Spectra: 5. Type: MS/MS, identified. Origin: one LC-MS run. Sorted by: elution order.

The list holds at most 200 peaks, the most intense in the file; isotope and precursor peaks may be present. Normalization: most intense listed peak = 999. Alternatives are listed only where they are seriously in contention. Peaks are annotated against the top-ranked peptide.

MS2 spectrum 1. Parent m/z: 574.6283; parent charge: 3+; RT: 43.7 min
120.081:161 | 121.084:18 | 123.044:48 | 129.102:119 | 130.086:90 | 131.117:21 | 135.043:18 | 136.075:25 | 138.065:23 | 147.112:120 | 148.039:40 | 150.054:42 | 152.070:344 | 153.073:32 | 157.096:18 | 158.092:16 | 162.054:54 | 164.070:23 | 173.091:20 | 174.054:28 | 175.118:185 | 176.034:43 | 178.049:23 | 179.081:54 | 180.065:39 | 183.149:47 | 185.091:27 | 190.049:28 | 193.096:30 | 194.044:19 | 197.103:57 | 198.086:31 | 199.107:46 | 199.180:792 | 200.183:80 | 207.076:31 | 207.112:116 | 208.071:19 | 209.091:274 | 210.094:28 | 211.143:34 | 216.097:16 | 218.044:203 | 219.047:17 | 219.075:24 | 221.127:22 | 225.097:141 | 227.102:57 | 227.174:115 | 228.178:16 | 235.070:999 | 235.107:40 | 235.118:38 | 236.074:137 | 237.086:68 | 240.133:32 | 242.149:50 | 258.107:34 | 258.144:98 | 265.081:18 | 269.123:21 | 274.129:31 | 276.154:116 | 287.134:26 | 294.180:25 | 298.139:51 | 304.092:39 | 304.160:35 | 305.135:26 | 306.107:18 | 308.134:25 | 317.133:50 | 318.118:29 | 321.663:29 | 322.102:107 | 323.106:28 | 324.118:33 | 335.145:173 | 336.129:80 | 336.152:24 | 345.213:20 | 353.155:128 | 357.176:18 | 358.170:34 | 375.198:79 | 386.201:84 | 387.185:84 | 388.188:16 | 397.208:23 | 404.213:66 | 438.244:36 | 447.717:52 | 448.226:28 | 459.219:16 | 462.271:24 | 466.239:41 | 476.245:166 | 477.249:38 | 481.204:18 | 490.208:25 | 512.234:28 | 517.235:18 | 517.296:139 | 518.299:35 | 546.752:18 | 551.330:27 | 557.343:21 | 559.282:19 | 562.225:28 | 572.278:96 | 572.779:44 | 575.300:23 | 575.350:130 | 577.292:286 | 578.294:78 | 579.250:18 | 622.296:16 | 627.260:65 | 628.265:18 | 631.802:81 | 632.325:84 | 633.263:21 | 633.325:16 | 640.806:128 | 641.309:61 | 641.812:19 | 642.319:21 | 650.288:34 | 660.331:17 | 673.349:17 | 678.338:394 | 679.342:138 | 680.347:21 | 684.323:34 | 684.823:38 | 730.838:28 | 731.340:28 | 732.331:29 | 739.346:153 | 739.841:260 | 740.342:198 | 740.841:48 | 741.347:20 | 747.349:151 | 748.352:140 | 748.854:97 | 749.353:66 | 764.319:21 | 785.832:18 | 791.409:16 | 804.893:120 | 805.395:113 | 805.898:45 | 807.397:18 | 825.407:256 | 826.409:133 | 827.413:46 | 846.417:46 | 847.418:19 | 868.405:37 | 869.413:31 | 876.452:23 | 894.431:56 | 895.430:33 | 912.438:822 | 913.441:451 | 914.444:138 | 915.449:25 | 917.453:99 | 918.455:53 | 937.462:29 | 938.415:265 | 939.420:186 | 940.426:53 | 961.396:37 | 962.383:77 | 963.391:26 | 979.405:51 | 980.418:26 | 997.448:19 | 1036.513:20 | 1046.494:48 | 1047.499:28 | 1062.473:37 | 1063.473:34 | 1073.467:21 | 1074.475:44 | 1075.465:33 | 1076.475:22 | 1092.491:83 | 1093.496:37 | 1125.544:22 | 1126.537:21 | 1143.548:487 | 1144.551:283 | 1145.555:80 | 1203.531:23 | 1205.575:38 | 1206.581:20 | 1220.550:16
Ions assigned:
147.112 y1 +K
276.154 y2 +E
404.213 y3 +Q
517.296 y4 +I
632.325 y5 +D
747.349 y6 +D
846.417 y7 +V
917.453 y8 +A
1046.494 y9 +E
1143.548 y10 +P
572.278 y10 2+
640.806 y11 2+ +H
684.323 y12 2+ +S
804.893 y14 2+ +IQ
227.174 b2 +LI
876.452 b8
1205.575 b11 +VDD
129.102 y1-H2O
130.086 y1-NH3
258.144 y2-H2O
386.201 y3-H2O
387.185 y3-NH3
1125.544 y10-H2O
631.802 y11-H2O 2+
739.346 y13-H2O 2+
739.841 y13-NH3 2+
199.180 a2
298.139 int PEA
335.145 int QSH-H2O
353.155 int QSH
357.176 int DIQ
397.208 int PEAV
466.239 int IQSH
512.234 int PEAVD
627.260 int PEAVDD
200.183 a2 M+1
228.178 b2 M+1
336.152 int QSH-H2O M+1
388.188 y3-NH3 M+1
518.299 y4 M+1
572.779 y10 2+ M+1
628.265 int PEAVDD M+1
633.325 y5 M+1
641.309 y11 2+ M+1
641.812 y11 2+ M+2
642.319 y11 2+ M+3
684.823 y12 2+ M+1
740.342 y13-NH3 2+ M+1
740.841 y13-NH3 2+ M+2
741.347 y13-NH3 2+ M+3
748.352 y6 M+1
749.353 y6 M+2
805.395 y14 2+ M+1
805.898 y14 2+ M+2
847.418 y7 M+1
918.455 y8 M+1
1047.499 y9 M+1
1144.551 y10 M+1
1145.555 y10 M+2
1206.581 b11 M+1
Assignment: LIQSHPEAVDDIQEK (99%)
Modified residues: none
Share of listed intensity explained: 37%
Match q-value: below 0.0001
Measured neutral mass: 1720.863 Da

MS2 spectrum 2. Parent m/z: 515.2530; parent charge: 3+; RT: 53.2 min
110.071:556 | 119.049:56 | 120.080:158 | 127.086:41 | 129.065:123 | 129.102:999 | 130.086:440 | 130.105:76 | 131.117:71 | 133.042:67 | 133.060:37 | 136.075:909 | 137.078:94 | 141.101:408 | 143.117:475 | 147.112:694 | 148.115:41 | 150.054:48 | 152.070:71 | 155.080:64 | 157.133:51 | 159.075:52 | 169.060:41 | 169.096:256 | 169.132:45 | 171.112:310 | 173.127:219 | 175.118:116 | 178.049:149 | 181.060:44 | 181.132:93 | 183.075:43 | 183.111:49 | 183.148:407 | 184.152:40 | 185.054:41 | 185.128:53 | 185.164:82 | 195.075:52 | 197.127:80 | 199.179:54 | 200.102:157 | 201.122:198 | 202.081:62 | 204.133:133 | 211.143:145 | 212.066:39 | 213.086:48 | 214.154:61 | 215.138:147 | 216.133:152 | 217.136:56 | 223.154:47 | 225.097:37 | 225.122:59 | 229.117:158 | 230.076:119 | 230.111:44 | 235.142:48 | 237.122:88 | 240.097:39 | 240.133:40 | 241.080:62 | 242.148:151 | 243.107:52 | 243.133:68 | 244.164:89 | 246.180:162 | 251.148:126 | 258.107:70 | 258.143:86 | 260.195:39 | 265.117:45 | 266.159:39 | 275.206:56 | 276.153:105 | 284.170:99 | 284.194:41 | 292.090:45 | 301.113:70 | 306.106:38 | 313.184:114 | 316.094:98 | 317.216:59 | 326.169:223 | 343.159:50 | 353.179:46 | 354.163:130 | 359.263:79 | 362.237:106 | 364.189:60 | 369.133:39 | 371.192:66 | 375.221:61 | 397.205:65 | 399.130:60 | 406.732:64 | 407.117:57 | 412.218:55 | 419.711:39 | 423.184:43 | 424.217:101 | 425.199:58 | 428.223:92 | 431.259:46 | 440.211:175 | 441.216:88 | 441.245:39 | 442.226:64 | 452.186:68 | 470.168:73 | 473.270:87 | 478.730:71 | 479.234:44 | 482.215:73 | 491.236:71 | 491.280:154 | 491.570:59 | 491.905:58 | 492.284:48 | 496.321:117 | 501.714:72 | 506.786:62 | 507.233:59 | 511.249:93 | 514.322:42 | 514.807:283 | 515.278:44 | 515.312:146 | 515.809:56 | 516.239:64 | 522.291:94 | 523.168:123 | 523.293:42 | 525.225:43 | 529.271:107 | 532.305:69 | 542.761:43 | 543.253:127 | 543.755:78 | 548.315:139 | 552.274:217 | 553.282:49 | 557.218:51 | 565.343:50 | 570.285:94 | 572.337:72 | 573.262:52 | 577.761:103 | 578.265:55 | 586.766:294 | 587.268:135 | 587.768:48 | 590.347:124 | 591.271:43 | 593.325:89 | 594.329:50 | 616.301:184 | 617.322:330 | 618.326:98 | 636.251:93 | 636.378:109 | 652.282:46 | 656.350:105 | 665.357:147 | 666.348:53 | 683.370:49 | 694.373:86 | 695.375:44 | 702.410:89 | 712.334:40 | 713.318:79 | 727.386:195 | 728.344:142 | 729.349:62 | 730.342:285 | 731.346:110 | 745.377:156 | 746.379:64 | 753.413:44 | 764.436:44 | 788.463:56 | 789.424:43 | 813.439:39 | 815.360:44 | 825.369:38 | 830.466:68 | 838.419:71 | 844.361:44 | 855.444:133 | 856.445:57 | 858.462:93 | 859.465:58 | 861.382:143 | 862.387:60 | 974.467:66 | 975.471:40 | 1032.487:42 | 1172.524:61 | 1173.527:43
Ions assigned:
147.112 y1 +K
284.170 y2 +H
428.223 y4 +GS
529.271 y5 +T
616.301 y6 +S
730.342 y7 +N
861.382 y8 +M
974.467 y9 +L
258.107 b2 +QE
371.192 b3 +L
442.226 b4 +A
570.285 b5 +Q
683.370 b6 +L
129.102 y1-H2O
130.086 y1-NH3
266.159 y2-H2O
712.334 y7-H2O
713.318 y7-NH3
844.361 y8-NH3
478.730 y9-H2O 2+
542.761 y10-H2O 2+
543.253 y10-NH3 2+
240.097 b2-H2O
241.080 b2-NH3
353.179 b3-H2O
354.163 b3-NH3
424.217 b4-H2O
425.199 b4-NH3
552.274 b5-H2O
665.357 b6-H2O
666.348 b6-NH3
230.111 a2
313.184 int LAQ
110.071 Imm-H
130.105 y1-H2O M+1
148.115 y1 M+1
479.234 y9-H2O 2+ M+1
543.755 y10-NH3 2+ M+1
553.282 b5-H2O M+1
731.346 y7 M+1
862.387 y8 M+1
975.471 y9 M+1
Assignment: QELAQLMNSTGSHK (90%)
Modified residues: none
Share of listed intensity explained: 28%
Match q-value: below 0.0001
Measured neutral mass: 1542.737 Da

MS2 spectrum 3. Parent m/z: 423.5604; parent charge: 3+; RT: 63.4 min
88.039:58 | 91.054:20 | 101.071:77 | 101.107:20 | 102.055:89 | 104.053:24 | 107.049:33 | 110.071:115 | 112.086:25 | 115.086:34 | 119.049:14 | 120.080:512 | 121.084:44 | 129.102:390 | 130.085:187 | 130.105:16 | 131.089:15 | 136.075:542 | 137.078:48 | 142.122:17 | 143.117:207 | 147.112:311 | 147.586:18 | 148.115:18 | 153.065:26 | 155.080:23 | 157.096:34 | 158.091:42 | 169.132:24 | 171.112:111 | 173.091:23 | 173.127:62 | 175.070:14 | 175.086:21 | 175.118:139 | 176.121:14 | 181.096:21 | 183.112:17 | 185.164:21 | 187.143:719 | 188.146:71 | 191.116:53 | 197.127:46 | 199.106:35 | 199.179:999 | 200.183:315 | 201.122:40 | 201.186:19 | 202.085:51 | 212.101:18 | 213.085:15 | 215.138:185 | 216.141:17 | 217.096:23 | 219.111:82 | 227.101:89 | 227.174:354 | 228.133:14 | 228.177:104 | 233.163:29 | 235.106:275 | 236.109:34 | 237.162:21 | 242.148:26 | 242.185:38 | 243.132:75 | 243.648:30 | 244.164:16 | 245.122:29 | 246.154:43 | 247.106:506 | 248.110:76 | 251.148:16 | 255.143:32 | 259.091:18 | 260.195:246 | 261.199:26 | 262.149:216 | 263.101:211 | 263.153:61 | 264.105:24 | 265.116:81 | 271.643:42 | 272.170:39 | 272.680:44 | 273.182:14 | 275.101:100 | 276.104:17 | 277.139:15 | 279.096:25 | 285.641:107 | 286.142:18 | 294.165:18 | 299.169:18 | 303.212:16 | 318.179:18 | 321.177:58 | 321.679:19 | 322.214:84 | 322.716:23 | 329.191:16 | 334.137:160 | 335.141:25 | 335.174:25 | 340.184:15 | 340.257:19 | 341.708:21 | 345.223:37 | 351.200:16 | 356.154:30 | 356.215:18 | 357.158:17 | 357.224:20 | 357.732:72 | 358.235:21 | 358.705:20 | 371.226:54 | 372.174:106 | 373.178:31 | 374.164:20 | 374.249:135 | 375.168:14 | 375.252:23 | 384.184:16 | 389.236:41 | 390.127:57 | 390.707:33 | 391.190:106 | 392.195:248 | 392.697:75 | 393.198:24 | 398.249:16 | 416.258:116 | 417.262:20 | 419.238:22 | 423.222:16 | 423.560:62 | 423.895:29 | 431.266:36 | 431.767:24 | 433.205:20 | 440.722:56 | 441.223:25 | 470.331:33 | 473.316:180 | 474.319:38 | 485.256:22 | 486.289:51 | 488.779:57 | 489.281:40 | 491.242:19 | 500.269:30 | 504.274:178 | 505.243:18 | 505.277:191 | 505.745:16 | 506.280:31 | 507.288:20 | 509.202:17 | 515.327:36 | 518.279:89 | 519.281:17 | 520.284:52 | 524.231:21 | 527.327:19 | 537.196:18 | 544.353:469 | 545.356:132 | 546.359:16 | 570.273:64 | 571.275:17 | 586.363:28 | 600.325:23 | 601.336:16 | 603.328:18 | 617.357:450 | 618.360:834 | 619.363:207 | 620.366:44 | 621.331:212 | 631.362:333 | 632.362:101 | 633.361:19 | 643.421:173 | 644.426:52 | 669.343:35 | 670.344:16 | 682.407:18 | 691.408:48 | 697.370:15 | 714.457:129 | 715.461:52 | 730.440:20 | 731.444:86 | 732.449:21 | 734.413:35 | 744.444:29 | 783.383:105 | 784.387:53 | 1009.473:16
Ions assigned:
147.112 y1 +K
303.212 y2 +R
374.249 y3 +A
473.316 y4 +V
237.162 y4 2+
544.353 y5 +A
272.680 y5 2+
643.421 y6 +V
322.214 y6 2+
714.457 y7 +A
357.732 y7 2+
431.266 y8 2+ +F
488.779 y9 2+ +D
129.102 y1-H2O
130.085 y1-NH3
357.224 y3-NH3
527.327 y5-NH3
275.101 b2-H2O
390.127 b3-H2O
537.196 b4-H2O
102.055 a1
265.116 a2
242.148 int AVA
318.179 int FAV
334.137 int DFA
398.249 int AVAR
433.205 int DFAV
88.039 Imm-D
101.107 Imm-K
112.086 Imm-R-NH3
120.080 Imm-F
136.075 Imm-Y
121.084 Imm-F M+1
130.105 y1-H2O M+1
131.089 y1-NH3 M+1
137.078 Imm-Y M+1
148.115 y1 M+1
273.182 y5 2+ M+1
276.104 b2-H2O M+1
322.716 y6 2+ M+1
335.141 int DFA M+1
358.235 y7 2+ M+1
375.252 y3 M+1
431.767 y8 2+ M+1
474.319 y4 M+1
489.281 y9 2+ M+1
545.356 y5 M+1
546.359 y5 M+2
644.426 y6 M+1
715.461 y7 M+1
Assignment: EYDFAVAVARK (90%)
Modified residues: none
Share of listed intensity explained: 28%
Measured neutral mass: 1267.659 Da
Probable second peptide in the scan: HRFEVNPELK, 3+, precursor 423.56. Ions: y2 260.195, b2 294.165, y3 389.236, y4 486.289, b4 570.273, b5 669.343, b6 783.383, b8 1009.473

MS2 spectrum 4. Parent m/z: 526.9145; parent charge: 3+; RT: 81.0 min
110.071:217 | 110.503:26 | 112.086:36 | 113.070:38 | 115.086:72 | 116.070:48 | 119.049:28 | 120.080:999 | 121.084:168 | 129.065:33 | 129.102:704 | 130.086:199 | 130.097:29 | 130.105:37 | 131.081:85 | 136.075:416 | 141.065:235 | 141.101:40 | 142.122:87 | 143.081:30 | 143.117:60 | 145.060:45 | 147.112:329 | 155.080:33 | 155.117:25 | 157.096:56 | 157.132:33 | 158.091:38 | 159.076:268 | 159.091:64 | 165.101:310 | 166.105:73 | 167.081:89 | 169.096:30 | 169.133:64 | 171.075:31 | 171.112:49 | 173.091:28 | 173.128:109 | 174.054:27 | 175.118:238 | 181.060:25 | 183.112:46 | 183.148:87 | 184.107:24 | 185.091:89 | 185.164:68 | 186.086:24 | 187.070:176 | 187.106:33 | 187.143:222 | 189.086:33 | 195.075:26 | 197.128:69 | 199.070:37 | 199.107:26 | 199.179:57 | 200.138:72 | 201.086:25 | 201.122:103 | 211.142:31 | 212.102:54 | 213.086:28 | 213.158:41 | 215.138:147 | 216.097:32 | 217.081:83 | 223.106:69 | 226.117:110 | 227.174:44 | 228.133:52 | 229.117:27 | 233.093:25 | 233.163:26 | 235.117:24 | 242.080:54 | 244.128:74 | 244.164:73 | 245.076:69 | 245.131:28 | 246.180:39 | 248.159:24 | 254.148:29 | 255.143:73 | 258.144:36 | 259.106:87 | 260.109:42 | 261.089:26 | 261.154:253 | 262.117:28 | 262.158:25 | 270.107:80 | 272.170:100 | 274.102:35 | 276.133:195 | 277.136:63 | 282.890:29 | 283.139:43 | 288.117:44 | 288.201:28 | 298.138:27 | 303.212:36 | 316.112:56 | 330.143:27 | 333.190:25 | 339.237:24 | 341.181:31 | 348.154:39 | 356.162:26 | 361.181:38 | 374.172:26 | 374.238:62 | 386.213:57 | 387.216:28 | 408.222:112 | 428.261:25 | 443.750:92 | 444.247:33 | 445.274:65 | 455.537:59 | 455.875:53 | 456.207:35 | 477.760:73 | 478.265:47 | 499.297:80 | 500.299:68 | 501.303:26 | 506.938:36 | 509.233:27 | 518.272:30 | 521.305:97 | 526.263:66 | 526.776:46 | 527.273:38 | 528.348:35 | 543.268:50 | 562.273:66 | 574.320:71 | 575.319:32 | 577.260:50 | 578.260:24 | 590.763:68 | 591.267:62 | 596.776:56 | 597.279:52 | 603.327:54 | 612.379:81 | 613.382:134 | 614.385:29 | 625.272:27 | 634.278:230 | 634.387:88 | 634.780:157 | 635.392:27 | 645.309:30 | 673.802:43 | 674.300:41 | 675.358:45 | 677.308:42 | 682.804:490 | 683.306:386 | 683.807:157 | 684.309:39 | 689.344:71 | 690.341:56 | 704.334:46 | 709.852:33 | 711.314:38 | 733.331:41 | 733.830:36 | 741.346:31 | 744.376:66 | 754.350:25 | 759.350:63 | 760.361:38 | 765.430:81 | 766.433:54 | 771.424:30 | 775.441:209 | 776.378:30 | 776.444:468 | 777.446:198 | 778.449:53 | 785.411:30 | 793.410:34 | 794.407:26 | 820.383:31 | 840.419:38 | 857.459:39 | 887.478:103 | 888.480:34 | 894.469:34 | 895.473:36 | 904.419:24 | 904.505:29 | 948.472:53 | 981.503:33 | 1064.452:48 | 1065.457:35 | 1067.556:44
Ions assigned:
147.112 y1 +K
261.154 y2 +N
131.081 y2 2+
374.238 y3 +L
445.274 y4 +A
574.320 y5 +E
689.344 y6 +D
820.383 y7 +M
1064.452 y9 +DE
596.776 y10 2+ +K
754.350 y13 2+ +DSL
187.070 b2 +AD
274.102 b3 +S
258.144 b5 2+ +LK
759.350 b7 +DE
129.102 y1-H2O
130.086 y1-NH3
244.128 y2-NH3
159.076 a2
130.105 y1-H2O M+1
245.131 y2-NH3 M+1
262.158 y2 M+1
575.319 y5 M+1
597.279 y10 2+ M+1
690.341 y6 M+1
1065.457 y9 M+1
Assignment: ADSLKDEMDEALNK (99%)
Modified residues: none
Share of listed intensity explained: 19%
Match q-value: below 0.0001
Measured neutral mass: 1577.722 Da
Probable second peptide in the scan: FQYLLNPR, 2+, precursor 525.79. Ions: y1 175.118, y2 272.170, b2 276.133, y3 386.213, y4 499.297, y5 612.379, y6 775.441

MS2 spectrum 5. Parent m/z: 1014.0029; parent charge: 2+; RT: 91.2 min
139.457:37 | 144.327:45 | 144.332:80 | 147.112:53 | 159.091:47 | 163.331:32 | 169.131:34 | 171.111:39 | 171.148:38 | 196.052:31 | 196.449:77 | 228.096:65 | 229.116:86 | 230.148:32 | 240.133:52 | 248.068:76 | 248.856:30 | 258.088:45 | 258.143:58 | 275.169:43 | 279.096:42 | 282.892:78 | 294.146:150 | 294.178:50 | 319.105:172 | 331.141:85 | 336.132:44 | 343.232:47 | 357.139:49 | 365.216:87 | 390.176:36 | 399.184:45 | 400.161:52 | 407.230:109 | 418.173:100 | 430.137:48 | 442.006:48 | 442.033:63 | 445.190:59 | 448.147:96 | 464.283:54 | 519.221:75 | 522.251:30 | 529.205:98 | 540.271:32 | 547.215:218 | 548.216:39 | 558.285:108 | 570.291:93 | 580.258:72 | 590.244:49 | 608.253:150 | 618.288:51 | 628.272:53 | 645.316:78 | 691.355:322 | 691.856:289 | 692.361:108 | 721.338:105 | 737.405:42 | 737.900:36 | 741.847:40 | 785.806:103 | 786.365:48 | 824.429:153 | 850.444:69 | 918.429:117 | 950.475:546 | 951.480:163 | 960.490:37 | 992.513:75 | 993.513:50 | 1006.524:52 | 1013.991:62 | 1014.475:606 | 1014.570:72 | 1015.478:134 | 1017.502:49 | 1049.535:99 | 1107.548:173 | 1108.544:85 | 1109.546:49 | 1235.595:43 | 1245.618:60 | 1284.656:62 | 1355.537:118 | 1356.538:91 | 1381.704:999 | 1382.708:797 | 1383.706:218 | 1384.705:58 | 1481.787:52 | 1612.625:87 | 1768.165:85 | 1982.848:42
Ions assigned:
147.112 y1 +K
275.169 y2 +Q
558.285 y5 +PAD
645.316 y6 +S
918.429 y8 +C[Carbamidomethyl]L
1017.502 y9 +V
1284.656 y12 +PVA
1381.704 y13 +P
691.355 y13 2+
229.116 b2 +VE
547.215 b5 +SC[Carbamidomethyl]A
258.143 y2-NH3
540.271 y5-H2O
529.205 b5-H2O
628.272 b6-H2O
519.221 a5
1013.991 prec 2+
294.178 int VPP
319.105 int SC[Carbamidomethyl]A
331.141 int C[Carbamidomethyl]AV
365.216 int AVPP
418.173 int SC[Carbamidomethyl]AV
448.147 int ESC[Carbamidomethyl]A
464.283 int PPVAV
548.216 b5 M+1
691.856 y13 2+ M+1
692.361 y13 2+ M+2
1382.708 y13 M+1
1383.706 y13 M+2
1384.705 y13 M+3
Assignment: VESC[Carbamidomethyl]AVPPVAVC[Carbamidomethyl]LSPADQK (99%)
Modified residues: carbamidomethylation on C4 and carbamidomethylation on C12
Share of listed intensity explained: 46%
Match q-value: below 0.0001
Measured neutral mass: 2025.991 Da

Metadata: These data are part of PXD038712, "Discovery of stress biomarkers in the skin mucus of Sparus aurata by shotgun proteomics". The sample derives from Sparus aurata. Recorded for this sample: material: skin mucus; treatment: hypoxia. The peptides result from digestion with trypsin. Mass spectrometer used: Q Exactive.